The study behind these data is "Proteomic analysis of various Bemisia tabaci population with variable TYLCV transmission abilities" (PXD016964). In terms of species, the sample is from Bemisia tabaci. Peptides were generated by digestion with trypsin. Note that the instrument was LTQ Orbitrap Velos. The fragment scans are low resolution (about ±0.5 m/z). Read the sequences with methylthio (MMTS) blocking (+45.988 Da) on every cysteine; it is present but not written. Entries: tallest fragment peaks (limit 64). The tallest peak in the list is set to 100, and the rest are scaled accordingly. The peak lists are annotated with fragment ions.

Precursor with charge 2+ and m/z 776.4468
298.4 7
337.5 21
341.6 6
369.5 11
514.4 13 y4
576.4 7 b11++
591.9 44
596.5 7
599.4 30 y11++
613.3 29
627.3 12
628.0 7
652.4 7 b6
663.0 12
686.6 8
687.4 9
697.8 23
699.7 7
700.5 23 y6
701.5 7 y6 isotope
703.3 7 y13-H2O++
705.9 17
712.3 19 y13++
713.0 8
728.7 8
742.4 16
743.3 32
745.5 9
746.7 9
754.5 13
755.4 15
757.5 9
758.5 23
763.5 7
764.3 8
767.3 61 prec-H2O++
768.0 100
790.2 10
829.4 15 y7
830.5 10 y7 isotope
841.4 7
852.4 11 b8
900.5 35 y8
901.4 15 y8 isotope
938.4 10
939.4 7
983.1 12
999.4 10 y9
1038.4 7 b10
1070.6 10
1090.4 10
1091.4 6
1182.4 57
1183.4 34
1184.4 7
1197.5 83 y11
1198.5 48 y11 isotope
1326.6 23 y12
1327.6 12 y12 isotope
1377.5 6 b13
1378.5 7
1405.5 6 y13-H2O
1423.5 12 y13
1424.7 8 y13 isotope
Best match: KPEPTVAEGEILIR (90%)
Elemental formula: C69H118N18O22; Theoretical neutral mass: 1550.8668 Da; From protein: Uncharacterized protein (BEMITA_LOCUS11029, A0A9P0AKB9); Residues: 55-68; Taxon: Bemisia tabaci; Measured neutral mass: 1550.879 Da; Stretches of unproven order: P4-T5, G9-E10